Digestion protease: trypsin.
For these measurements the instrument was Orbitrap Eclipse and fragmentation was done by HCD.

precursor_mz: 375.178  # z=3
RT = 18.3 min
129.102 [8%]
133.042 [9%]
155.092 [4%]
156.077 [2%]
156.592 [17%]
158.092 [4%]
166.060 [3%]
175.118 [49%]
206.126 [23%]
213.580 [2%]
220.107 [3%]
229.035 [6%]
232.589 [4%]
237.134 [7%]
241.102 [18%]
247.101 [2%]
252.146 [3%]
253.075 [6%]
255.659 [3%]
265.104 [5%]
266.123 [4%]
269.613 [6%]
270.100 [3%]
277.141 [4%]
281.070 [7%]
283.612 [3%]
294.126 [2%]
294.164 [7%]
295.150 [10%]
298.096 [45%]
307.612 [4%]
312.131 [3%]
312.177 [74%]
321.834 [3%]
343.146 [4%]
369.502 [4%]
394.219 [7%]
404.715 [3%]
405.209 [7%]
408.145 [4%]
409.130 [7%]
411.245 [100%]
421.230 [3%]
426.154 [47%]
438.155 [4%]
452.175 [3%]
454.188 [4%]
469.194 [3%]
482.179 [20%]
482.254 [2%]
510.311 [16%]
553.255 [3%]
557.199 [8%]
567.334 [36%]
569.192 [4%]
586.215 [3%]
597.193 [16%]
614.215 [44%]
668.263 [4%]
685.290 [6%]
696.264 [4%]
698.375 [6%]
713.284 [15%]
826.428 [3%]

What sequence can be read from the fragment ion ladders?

Precursor record: m/z 375.178 | charge 3+ | neutral mass 1122.512 Da.

Series: y; read from: C-terminus; start: water plus a proton (19.018):
y1 175.118: +156.100 = R
y2 312.177: +137.059 = H
y3 411.245: +99.068 = V
y4 510.311: +99.066 = V
y5 567.334: +57.023 = G
y6 698.375: +131.041 = M
y7 826.428: +128.053 = Q
The whole peptide (MH+) lies 297.09 above the last y ion, matching a gap that may be C(+57.02) + H (this step gives no order)

The b ladder begins at 1.007 (a proton) and is read from the N-terminus:
b2 298.096: +297.089 = a gap that may be C(+57.02) + H (this step gives no order)
b3 426.154: +128.058 = Q
b4 557.199: +131.045 = M
b5 614.215: +57.016 = G
b6 713.284: +99.069 = V
Whole peptide (MH+, less water) minus the last b ion: 392.22 = a gap, left open

Together the steps give [gap 297.089]QMGVVHR, with each open stretch written as its mass.

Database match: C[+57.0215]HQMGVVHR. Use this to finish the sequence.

- C[+57.0215]H: calculated 297.090, observed 297.089
Whole peptide: calculated 1122.518 Da, measured 1122.512.

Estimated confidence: confident, 99%
What each peak is:
133.042  a1
156.592  y2++
158.092  y1-NH3
175.118  y1
206.126  y3++
213.580  b3++
237.134  int. VH
255.659  y4++
266.123  int. HQ
270.100  a2
294.164  y2-H2O
295.150  y2-NH3
298.096  b2
307.612  b5++
312.177  y2
321.834  y8+++
369.502  parent-NH3+++
394.219  y3-NH3
405.209  y7-NH3++
408.145  b3-H2O
409.130  b3-NH3
411.245  y3
426.154  b3
454.188  int. HQMG
482.254  y8++
510.311  y4
557.199  b4
567.334  y5
597.193  b5-NH3
614.215  b5
685.290  a6
698.375  y6
713.284  b6
826.428  y7